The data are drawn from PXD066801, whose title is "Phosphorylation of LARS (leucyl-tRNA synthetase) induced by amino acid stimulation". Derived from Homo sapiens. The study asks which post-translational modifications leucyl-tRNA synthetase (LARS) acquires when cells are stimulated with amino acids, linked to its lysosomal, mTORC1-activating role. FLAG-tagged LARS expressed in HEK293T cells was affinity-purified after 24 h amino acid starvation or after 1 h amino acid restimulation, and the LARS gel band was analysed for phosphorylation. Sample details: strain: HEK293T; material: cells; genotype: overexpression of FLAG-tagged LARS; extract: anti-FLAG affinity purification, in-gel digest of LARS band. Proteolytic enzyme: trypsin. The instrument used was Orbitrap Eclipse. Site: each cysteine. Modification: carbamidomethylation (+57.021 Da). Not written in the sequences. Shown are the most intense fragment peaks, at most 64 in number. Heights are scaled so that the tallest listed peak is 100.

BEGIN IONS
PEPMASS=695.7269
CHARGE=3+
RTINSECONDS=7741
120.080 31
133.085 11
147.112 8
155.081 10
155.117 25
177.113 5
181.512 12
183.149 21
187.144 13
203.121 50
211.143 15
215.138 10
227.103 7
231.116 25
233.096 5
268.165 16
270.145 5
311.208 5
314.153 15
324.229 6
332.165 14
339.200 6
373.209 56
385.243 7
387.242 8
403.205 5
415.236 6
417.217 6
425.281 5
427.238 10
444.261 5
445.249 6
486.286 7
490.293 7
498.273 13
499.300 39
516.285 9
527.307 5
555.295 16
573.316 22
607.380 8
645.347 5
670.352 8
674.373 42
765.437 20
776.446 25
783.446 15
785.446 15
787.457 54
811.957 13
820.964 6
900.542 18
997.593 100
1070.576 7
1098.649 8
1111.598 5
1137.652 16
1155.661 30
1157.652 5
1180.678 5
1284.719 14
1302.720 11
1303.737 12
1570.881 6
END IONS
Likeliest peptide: VMTIAPGLFGTPLLTSLPEK (very high)
Formula: C97H161N21O27S; Theoretical neutral mass: 2084.1591 Da; Mass error: -0.1 ppm; Bonds covered: 16 of 19; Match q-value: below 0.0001; Species: Homo sapiens; Order not fixed by the main ion series: V1-M2, P6-G7, P18-E19
Peaks accounted for: immonium F 120.080; y1 147.112; int PG 155.081; int PL-CO 183.149; int TI-CO 187.144; a2 203.121; int PL 211.143; int TI 215.138; int PE 227.103; b2 231.116; int MT 233.096; int PGL 268.165; b3-H2O 314.153; int PLL 324.229; b3 332.165; int IAPG 339.200; y3 373.209; int PGLF 415.236; int MTIA 417.217; b4-H2O 427.238; b4 445.249; y4 486.286; y9-H2O^2 490.293; b5-H2O 498.273; y9^2 499.300; b5 516.285; y5 573.316; b7 670.352; y6 674.373; b8-H2O 765.437; y15-H2O^2 776.446; b8 783.446; y15^2 785.446; y7 787.457; y16-H2O^2 811.957; y16^2 820.964; y8 900.542; y9 997.593; b11-H2O 1070.576; y10 1098.649; y11-H2O 1137.652; y11 1155.661; y12-H2O 1284.719; y12 1302.720